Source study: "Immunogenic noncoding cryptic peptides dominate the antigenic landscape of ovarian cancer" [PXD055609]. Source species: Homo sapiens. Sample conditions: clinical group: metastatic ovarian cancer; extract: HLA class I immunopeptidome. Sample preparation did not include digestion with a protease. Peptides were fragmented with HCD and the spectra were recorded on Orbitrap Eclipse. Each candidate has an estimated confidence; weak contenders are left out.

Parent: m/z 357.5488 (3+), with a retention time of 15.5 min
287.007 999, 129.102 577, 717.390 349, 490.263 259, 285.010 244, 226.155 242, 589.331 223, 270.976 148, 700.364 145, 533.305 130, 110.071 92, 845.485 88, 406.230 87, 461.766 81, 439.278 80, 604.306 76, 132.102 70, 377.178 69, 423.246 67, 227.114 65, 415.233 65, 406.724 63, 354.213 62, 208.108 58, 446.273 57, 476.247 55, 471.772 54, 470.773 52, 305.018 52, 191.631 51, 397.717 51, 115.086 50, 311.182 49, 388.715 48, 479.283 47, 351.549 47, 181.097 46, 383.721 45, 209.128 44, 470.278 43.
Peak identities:
132.102	y1
490.263	y4
589.331	y5
717.390	y6
845.485	y7
423.246	y7++
471.772	y8++
226.155	b2
470.278	b8++
700.364	y6-NH3
209.128	b2-NH3
351.549	precursor-H2O+++
354.213	int(PKQ)
Suggested sequence: KPKQVSRDL - firm
Modified residues: none
Molecular formula: C46H83N15O14
Calculated mass: 1069.6244 Da
Precursor error: +0.2 ppm
Share of listed intensity explained: 33%
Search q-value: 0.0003
Protein match: Solute carrier family 38 member 10 (SLC38A10, Q9HBR0)
Location: 927-935
Neutral mass: 1069.625 Da
Stretches of unproven order: S6-D8